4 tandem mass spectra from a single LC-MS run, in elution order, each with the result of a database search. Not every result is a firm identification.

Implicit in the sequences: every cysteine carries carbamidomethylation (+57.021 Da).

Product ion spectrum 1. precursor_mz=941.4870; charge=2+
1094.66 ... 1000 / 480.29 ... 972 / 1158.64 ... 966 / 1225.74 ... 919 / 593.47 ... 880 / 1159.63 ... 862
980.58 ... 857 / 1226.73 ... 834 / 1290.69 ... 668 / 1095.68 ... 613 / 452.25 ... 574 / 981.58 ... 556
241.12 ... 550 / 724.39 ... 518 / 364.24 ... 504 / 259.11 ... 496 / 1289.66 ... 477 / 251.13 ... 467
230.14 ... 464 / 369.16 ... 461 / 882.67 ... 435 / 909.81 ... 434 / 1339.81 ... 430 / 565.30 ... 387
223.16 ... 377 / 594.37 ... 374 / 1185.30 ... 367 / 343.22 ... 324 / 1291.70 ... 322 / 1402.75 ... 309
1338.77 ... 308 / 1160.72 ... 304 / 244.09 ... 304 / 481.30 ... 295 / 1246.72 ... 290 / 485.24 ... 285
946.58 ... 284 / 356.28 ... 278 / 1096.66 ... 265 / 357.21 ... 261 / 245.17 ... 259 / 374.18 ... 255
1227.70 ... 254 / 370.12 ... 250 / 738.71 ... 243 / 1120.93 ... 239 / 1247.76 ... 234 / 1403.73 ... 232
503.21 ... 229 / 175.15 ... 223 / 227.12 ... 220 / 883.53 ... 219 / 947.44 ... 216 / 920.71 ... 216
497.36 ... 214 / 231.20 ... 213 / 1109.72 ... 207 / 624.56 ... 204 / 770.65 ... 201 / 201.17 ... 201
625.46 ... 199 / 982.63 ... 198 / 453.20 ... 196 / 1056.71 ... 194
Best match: TQIHIMPDTPEIM(+15.99)LAR
P(correct): 0.90
Bond coverage: 7 of 15; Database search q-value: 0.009
Peak labels:
y1: 175.15
b2: 230.14
b3: 343.22
a4: 452.25
b4: 480.29
b4 13C: 481.30
b5: 593.47
b5 13C: 594.37
b6: 724.39
y13++: 770.65
y8: 946.58
y8 13C: 947.44
y10: 1158.64
y10 13C: 1159.63
y11: 1289.66
y12: 1402.75
y12 13C: 1403.73

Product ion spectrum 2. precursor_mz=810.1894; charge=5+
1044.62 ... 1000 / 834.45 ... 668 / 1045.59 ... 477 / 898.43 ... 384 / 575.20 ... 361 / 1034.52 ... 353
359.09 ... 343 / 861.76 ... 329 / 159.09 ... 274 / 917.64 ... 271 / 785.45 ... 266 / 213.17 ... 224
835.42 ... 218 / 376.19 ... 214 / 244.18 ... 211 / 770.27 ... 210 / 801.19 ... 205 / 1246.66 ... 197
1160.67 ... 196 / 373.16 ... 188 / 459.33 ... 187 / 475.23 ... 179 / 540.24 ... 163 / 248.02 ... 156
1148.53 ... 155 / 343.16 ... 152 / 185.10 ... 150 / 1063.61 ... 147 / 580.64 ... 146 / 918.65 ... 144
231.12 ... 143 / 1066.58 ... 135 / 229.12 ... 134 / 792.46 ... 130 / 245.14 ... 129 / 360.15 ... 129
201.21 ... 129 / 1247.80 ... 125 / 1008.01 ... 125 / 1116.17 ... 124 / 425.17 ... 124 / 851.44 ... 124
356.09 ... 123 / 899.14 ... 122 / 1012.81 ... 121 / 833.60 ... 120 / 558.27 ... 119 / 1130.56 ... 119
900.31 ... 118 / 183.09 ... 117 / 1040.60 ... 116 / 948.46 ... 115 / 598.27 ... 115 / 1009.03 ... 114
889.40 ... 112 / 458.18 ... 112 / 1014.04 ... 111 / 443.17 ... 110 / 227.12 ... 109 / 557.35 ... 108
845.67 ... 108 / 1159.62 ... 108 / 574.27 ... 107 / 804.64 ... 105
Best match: DDQVFPMNPPKYDKIEDM(+15.99)AMMTHLHEPAVLYNLK
P(correct): 0.30
Not ruled out: DDQVFPM(+15.99)NPPKYDKIEDMAMMTHLHEPAVLYNLK (confidence 0.25); DDQVFPMNPPKYDKIEDMAM(+15.99)MTHLHEPAVLYNLK (confidence 0.15); DDQVFPMNPPKYDKIEDMAMM(+15.99)THLHEPAVLYNLK (confidence 0.15)
These differ only in where the modification sits.
Peak labels for the leading candidate:
b2-H2O: 213.17
b2: 231.12
b3: 359.09
b4: 458.18
y8++: 459.33
b7 or y14++: 833.60
y21+++: 834.45
y15++: 899.14
y8: 917.64
y8 13C: 918.65
y17++ or b17-H2O++: 1008.01
y26+++: 1034.52
b9: 1044.62
b9 13C: 1045.59
y28+++: 1116.17
y29+++: 1148.53

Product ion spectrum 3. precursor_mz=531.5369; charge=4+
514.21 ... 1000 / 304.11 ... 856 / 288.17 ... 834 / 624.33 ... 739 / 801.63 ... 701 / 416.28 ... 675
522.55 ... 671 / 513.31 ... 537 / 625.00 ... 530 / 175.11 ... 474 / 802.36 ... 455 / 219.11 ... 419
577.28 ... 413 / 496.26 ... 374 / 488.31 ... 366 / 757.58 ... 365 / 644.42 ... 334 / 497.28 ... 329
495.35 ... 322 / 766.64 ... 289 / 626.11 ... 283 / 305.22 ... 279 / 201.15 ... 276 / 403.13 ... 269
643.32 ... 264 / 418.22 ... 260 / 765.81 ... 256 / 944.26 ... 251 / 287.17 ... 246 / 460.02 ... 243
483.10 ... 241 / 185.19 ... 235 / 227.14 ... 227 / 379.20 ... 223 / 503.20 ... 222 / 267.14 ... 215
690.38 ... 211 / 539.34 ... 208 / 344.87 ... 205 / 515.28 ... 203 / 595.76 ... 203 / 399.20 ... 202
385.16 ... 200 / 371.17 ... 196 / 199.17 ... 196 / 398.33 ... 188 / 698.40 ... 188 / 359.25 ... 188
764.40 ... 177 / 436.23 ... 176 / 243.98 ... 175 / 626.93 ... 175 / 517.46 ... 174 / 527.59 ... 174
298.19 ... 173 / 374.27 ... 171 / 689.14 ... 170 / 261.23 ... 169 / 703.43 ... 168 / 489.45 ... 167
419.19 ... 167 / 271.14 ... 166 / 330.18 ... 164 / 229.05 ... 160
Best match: VFFKAGLLGLLEEMRDER
P(correct): 0.95
Bond coverage: 7 of 17; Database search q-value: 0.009
Peak labels:
y1: 175.11
a2: 219.11
b2-H2O: 229.05
y2-NH3: 287.17
y2: 304.11
y6++: 418.22
y8++: 539.34
y9++: 595.76
y10++: 624.33
y13++ or b14-H2O++: 765.81
y14++: 801.63

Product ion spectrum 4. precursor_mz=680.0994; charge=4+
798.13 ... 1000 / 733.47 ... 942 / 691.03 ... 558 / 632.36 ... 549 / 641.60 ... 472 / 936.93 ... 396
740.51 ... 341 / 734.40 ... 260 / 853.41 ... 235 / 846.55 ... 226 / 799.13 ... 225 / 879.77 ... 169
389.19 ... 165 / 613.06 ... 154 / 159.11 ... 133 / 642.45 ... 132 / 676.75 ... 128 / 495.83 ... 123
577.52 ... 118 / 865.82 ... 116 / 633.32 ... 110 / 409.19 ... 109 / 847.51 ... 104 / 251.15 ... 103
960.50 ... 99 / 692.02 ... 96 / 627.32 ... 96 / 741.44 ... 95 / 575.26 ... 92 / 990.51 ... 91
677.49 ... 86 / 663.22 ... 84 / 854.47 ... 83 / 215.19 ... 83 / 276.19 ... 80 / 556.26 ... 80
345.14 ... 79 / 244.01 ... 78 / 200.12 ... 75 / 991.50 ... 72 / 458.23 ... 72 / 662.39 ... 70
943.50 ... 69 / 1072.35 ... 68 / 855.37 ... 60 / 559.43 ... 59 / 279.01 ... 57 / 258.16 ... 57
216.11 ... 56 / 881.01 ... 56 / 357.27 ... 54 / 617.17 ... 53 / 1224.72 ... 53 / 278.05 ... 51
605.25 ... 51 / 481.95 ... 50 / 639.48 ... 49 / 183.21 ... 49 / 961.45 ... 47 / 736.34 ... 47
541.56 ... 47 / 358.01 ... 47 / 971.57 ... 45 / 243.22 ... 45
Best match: AEAHFALIHYAGVVDYNITGWLEK
P(correct): 0.99
Bond coverage: 17 of 23; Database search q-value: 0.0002
Peak labels:
W immonium: 159.11
b2-H2O: 183.21
a3: 244.01
y2-H2O: 258.16
y2: 276.19
y3: 389.19
b4: 409.19
b9++: 495.83
b5: 556.26
y4: 575.26
b10++: 577.52
b11++: 613.06
b6: 627.32
y5: 632.36
y5 13C: 633.32
b12++: 641.60
b13++: 691.03
y6: 733.47
y6 13C: 734.40
b14++ or b7: 740.51
b15++: 798.13
y7: 846.55
y7 13C: 847.51
b8: 853.41
b8 13C: 854.47
b16++: 879.77
b17++: 936.93
y8-NH3: 943.50
y8: 960.50
y8 13C: 961.45
b9: 990.51
b9 13C: 991.50
b11: 1224.72

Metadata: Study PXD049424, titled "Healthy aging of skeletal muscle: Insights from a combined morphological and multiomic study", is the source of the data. Source species: Homo sapiens. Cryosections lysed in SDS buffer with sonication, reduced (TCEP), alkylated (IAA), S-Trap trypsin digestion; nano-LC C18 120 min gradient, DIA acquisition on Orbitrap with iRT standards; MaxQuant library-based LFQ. The sample: material: skeletal muscle biopsy; clinical group: healthy (no neuromuscular disorder); extract: whole tissue protein lysate, tryptic digest. Peptides were produced with trypsin as the protease. Mass spectrometer Orbitrap Fusion Lumos, fragmentation HCD. Low-resolution MS/MS; allow 0.5 m/z on fragment masses.